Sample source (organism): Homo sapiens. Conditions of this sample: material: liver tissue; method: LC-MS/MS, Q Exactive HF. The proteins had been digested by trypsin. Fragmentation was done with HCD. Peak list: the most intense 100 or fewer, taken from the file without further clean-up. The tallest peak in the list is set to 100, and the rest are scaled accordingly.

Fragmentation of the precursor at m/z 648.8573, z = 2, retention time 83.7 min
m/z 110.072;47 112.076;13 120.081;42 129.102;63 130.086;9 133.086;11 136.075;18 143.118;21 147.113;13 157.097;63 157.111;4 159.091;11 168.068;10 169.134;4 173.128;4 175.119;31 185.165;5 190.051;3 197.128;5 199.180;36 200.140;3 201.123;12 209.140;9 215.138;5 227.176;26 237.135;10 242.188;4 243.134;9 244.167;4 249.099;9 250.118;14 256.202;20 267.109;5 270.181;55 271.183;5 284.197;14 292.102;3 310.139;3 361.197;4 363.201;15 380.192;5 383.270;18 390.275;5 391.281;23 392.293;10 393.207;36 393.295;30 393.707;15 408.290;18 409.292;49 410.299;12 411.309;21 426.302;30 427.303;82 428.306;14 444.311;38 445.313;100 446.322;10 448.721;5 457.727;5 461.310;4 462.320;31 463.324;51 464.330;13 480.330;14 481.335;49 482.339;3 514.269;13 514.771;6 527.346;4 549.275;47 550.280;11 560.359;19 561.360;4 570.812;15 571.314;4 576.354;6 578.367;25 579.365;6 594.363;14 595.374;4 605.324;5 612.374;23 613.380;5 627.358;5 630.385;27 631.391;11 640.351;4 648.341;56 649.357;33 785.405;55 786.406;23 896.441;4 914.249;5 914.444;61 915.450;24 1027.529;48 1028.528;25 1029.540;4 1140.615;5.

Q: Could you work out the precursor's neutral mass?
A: The m/z less the proton mass (1.00728), all multiplied by 2, is 1295.700 Da.

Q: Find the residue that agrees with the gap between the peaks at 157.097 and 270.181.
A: The match is leucine or isoleucine (L/I): gap 113.084, residue mass 113.084.

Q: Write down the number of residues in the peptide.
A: The peptide has 10 residues.

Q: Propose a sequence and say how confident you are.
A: [+43.0058]-IILEHVSTWR (very high, 99%)

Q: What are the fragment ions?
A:
175.119: y1
361.197: y2
549.275: y4
785.405: y6
393.207: y6++
914.444: y7
457.727: y7++
1027.529: y8
514.269: y8++
1140.615: y9
570.812: y9++
157.097: b1
270.181: b2
896.441: y7-H2O
448.721: y7-H2O++
129.102: a1
242.188: a2
380.192: int(LEH)
110.072: imm. H
159.091: imm. W
271.183: b2 isotope
393.707: y6++ isotope
514.771: y8++ isotope
550.280: y4 isotope
571.314: y9++ isotope
786.406: y6 isotope
915.450: y7 isotope
1028.528: y8 isotope
1029.540: y8 2nd isotope

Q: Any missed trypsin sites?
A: None.